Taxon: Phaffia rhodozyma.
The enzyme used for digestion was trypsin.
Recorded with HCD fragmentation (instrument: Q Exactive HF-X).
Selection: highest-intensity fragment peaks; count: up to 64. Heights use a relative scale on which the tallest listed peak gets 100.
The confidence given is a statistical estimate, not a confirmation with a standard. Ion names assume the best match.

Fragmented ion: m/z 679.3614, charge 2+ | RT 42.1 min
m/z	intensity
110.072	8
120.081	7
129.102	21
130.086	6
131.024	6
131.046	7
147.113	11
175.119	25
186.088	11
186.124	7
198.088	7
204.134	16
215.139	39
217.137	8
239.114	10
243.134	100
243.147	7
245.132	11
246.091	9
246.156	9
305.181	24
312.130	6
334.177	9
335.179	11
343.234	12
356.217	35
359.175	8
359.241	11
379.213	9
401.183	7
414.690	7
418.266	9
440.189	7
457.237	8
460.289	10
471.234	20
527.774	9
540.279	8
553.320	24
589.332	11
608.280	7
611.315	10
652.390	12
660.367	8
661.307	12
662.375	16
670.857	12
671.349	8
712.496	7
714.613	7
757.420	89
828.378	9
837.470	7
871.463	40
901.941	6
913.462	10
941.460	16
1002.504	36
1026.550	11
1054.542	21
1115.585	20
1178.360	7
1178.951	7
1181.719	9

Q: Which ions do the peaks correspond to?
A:
147.113,y1 +K
460.289,y3 +K(gg)A
589.332,y4 +E
660.367,y5 +A
757.420,y6 +P
379.213,y6 2+
871.463,y7 +N
1002.504,y8 +M
1115.585,y9 +I
243.134,b2 +IE
356.217,b3 +I
129.102,y1-H2O
130.086,y1-NH3
215.139,a2
217.137,int. IM-CO
245.132,int. IM
246.091,int. MN
359.175,int. IMN
540.279,int. PAEK(gg)
611.315,int. PAEK(gg)A

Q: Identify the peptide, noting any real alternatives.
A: IEIMNPAEK(gg)AK
Confidence in the match: confident, 99%

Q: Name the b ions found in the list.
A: b2 and b3.

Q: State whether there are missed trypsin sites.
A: No missed cleavages.

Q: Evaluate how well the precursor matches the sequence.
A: Theory gives m/z 679.3608; the error is then +0.8 ppm.

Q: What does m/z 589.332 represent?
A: m/z 589.332 corresponds to y4, i.e. the last 4 residues (EKAK), charge 1+.